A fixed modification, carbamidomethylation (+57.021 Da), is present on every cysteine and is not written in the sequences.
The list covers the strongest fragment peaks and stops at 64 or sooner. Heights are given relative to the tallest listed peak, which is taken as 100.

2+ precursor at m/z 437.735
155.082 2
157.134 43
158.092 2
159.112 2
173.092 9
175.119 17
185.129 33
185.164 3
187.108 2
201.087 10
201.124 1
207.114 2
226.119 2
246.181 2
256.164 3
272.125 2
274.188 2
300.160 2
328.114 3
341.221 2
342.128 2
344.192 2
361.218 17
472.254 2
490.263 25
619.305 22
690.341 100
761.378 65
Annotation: 157.134 -> a2, 158.092 -> y1-NH3, 159.112 -> internal SV-CO, 173.092 -> internal AE-CO, 175.119 -> y1, 185.129 -> b2, 187.108 -> internal SV, 201.087 -> internal AE, 256.164 -> b3, 272.125 -> internal AAE, 274.188 -> y2, 344.192 -> y3-NH3, 361.218 -> y3, 472.254 -> y4-H2O, 490.263 -> y4, 619.305 -> y5, 690.341 -> y6, 761.378 -> y7
Peptide call: IAAEESVR
Assignment confidence: near certain, 99%
PTMs: none; Chemical formula: C36H63N11O14; Share of listed intensity explained: 95%; Precursor neutral mass: 873.455 Da; Residues whose order the peaks leave open: none

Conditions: Peptides were generated by digestion with trypsin. Spectra were acquired on Q Exactive.